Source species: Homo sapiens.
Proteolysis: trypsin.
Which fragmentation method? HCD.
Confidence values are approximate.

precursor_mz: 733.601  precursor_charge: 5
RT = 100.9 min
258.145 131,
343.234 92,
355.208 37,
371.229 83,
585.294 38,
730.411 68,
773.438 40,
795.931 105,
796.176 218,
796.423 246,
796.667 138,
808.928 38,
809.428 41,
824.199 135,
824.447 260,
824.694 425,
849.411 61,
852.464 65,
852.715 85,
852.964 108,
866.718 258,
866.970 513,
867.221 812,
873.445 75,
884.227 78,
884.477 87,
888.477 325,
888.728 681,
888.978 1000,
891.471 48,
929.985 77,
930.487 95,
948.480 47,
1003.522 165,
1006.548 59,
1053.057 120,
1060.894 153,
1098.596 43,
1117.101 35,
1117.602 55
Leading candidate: ISGLIYEETRGVLKVFLENVIRDAVTYTEHAK
Assignment confidence: 90%
Runners-up: none
Molecular formula: C166H267N43O50 | Theoretical neutral mass: 3662.9672 Da | Matched intensity: 18% | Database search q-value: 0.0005 | Protein match: Histone H4 (H4C1, P62805) | Residues: 47-78 | Residues the ladder does not order: I1-G3, I5-Y6, E7-L13, N19-A24, T26-Y27, T28-E29, H30-K32
Fragment ions: y3 = 355.21; y5 = 585.29; y7 = 849.41; y8 = 948.48; y14^2+ = 808.93; y15^2+ = 873.45; y16^2+ = 929.99; y17^2+ = 1003.52; y18^2+ = 1053.06; y19^2+ = 1117.10; y26^3+ = 1006.55; y28^3+ = 1098.60; b3 = 258.15; b4 = 371.23; a4 = 343.23; y14^2+ 13C = 809.43; y16^2+ 13C = 930.49; y19^2+ 13C = 1117.60